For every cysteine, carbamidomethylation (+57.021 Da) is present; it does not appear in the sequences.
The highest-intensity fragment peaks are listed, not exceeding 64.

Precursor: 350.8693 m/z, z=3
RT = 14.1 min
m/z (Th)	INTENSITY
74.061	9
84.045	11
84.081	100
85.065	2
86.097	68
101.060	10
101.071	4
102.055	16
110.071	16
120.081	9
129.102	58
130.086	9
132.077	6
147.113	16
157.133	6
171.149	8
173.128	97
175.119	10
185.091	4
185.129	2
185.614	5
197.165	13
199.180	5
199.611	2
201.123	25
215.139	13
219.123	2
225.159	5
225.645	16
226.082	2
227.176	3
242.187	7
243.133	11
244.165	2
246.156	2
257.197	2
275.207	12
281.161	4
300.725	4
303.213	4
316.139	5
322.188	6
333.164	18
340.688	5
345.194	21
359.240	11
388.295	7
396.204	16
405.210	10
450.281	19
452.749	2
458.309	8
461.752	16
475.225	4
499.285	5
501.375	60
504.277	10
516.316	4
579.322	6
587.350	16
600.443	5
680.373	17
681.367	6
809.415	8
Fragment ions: y1 147.113, y1^2 74.061, y2 303.213, y3 450.281, y3^2 225.645, y4 579.322, y5 680.373, y5^2 340.688, y6 809.415, y6^2 405.210, y7^2 461.752, b2 242.187, b7^2 452.749, y1-H2O 129.102, y1-NH3 130.086, y4-H2O^2 281.161, y6-H2O^2 396.204, b2-NH3 225.159, prec-NH3^3 345.194, immonium E-H2O 84.045, immonium K-NH3 84.081, immonium L/I 86.097, immonium E 102.055, immonium F 120.081
Candidates, best first:
#1 KIETEFRK	confident, 99%
Formula: C47H79N13O14; Protein's organism: Nasonia vitripennis; Observed mass: 1049.586 Da; Order not fixed by the main ion series: none

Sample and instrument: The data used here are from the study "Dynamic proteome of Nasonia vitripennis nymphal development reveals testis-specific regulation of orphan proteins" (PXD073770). Source species: Nasonia vitripennis. Proteolytic enzyme: trypsin. The experiment used Q Exactive HF as its mass spectrometer.